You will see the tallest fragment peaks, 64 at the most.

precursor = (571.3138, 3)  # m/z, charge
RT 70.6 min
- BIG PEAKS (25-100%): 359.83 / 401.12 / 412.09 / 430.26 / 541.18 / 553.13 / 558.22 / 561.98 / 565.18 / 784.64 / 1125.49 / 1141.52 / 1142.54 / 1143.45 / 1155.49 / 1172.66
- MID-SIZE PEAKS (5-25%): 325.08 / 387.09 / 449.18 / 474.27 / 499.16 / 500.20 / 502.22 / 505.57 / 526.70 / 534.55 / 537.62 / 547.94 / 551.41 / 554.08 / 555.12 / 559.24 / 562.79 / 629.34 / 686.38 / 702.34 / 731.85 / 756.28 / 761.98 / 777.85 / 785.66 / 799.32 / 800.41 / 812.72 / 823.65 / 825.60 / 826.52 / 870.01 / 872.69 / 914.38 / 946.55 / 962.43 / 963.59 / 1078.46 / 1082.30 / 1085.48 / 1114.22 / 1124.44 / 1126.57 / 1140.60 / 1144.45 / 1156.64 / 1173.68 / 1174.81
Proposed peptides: {"SGYSEIIFLGAQIVSK": "secure, 98%"}
PTMs: none; Chemical formula: C79H126N18O24; Theoretical neutral mass: 1710.9192 Da; Mass error: +0.2 ppm; Share of listed intensity explained: 31%; Backbone bonds with an ion: 10 of 15; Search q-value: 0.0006; Protein: Actin-like protein ARP9 (ARP9, Q05123); Protein positions: 422-437; Measured neutral mass: 1710.920 Da
Peak identities: 412.09 (c(4)) | 558.22 (z(5)) | 565.18 (p-H2O³⁺) | 541.18 (c(5)) | 1172.66 (z(11)) | 430.26 (z(4)) | 1155.49 (c(11)) | 784.64 (y(14)²⁺) | 702.34 (y(7)) | 914.38 (c(8)) | 325.08 (c(3)) | 946.55 (z(9)) | 629.34 (z(6)) | 686.38 (z(7)) | 799.32 (z(8)) | 962.43 (y(9))

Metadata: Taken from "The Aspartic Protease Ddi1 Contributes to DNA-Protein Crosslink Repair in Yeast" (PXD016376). The sample is from Saccharomyces cerevisiae. Recorded for this sample: material: chromatin fraction. The proteins had been digested by trypsin. Note that the data were acquired on Orbitrap Fusion with EThcD fragmentation. Expect fragment mass errors of up to 0.5 m/z.